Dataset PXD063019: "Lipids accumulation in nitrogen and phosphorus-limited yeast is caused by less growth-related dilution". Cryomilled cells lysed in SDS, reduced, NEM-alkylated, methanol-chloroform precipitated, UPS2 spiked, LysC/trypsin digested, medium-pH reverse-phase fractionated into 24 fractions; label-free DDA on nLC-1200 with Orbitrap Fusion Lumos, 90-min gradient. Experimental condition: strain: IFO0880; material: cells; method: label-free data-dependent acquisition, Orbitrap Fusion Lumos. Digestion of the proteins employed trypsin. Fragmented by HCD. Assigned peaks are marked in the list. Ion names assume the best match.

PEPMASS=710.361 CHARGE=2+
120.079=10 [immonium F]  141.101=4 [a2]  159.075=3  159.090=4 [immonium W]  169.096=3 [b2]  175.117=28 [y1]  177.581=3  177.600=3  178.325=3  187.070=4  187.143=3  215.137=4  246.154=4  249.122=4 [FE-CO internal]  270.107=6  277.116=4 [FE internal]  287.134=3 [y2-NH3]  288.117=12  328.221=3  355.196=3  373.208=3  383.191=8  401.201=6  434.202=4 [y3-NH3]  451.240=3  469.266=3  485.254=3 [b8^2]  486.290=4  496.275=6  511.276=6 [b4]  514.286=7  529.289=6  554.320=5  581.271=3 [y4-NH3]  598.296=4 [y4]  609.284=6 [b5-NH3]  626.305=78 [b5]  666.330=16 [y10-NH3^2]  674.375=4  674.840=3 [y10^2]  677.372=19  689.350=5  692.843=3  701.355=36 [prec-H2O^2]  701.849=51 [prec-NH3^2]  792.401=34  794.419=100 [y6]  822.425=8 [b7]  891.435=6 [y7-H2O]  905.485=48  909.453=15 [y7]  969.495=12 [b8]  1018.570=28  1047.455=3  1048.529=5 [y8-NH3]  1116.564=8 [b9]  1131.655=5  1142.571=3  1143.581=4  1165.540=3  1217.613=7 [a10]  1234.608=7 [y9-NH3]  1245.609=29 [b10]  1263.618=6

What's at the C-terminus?
Arginine, written R.

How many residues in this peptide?
Residues: 11.

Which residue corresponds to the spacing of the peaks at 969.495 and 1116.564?
The residue mass of phenylalanine (F) is 147.068, which matches the gap of 147.069.

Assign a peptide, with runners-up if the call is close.
APWRDPVFFER
Confidence: 99%